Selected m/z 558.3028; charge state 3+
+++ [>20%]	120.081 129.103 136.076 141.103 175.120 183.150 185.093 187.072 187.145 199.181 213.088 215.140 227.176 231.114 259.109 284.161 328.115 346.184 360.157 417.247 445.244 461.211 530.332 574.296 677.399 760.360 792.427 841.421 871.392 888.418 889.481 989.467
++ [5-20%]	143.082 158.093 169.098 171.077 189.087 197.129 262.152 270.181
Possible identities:
1. STLLGVLTQGELDNGR: 0.99
Error: +4.4 ppm
Bond coverage: 8 of 15
Neutral mass: 1671.887 Da
Annotation: 158.093 (y1-NH3), 171.077 (b2-H2O), 175.120 (y1), 189.087 (b2), 270.181 (int(LGV)), 284.161 (b3-H2O), 346.184 (y3), 461.211 (y4), 574.296 (y5), 760.360 (y7), 871.392 (y8-NH3), 888.418 (y8), 989.467 (y9)

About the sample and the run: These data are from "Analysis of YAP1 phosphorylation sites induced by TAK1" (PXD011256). The sample is from Homo sapiens. Sample details: strain: HEK293T; material: cells; genotype: Flag-YAP with HA-TAK1 overexpression; extract: anti-Flag immunoprecipitate (YAP). Proteins were proteolysed with trypsin. MS2 spectra: HCD, acquired on LTQ Orbitrap Elite.